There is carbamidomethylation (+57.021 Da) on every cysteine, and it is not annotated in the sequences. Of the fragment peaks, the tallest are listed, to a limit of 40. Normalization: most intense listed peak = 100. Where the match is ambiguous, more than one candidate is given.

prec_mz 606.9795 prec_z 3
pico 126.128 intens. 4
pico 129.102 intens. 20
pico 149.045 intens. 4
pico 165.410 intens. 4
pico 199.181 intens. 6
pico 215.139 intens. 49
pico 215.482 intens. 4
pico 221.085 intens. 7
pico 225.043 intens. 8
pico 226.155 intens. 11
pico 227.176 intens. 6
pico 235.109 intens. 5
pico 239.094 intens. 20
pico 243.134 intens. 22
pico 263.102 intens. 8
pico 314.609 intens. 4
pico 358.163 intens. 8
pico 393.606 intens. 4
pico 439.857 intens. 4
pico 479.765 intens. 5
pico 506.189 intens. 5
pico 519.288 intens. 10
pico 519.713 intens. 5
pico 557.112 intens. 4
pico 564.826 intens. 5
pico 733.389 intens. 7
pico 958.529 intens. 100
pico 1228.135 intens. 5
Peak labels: 519.288 y5, 733.389 y7 +VD, 958.529 y9 +PK, 479.765 y9(2+), 564.826 y11(2+) +GL, 243.134 b2 +IE, 358.163 b3 +D, 215.139 a2, 226.155 int(PK), 235.109 int(DF-CO), 263.102 int(DF)
Peptide matches: {"IEDFADGLPKVDGSSIR": "90%"}
PTMs: none | Theoretical neutral mass: 1817.9159 Da | Protein: Glutamate--ammonia ligase (glnA2, A0A060HLL2) | Position in protein: 55-71 | Species: Nitrososphaera viennensis | Precursor neutral mass: 1817.917 Da

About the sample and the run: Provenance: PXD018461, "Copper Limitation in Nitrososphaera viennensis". Organism: Nitrososphaera viennensis EN76. The sample: strain: EN76; material: cells; treatment: copper limitation (TETA chelator); time: 13 days; extract: TRIzol protein extract. Enzymatic digestion was performed using trypsin. Which instrument? Q Exactive Plus. Fragments with a clear isotope pattern were recalculated as singly charged ions.